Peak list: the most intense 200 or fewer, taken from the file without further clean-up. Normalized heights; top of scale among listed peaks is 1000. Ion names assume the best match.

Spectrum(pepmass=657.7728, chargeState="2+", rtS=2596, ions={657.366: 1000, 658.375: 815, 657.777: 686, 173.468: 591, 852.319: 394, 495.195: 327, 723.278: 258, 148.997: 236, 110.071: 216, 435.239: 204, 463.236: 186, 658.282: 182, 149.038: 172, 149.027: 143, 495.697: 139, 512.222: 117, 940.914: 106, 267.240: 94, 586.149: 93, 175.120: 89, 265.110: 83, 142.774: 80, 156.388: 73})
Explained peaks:
y1	175.120
y6	723.278
y7	852.319
y8(2+)	495.195
b4	463.236
a4	435.239
prec(2+)	657.777
H immonium	110.071
y8(2+) 13C	495.697
prec(2+) 13C	658.282
Putative peptide: [-17.0265]-QTIHEEGC[+58.0055]NSR (90%)
PTMs: cyclisation to pyroglutamate on the N-terminus and carboxymethylation on C8; Elemental formula: C51H79N17O22S; Calculated mass: 1313.5306 Da; Mass error: +0.3 ppm; Backbone bonds with an ion: 4 of 10; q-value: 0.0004; Species: Homo sapiens; Residues the ladder does not order: Q1-I3, E6-S10

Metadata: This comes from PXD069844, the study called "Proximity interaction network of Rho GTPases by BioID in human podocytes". Sample: Homo sapiens. BioID proximity labelling in immortalized human podocytes with BirA-tagged RhoA, Rac1 and Cdc42 baits. Baits cover wild-type, nucleotide-free and constitutively active forms to map interactors of each nucleotide state. Recorded for this sample: material: immortalized podocytes, streptavidin pulldown. Cleaved with trypsin. Acquisition was done on Orbitrap Fusion.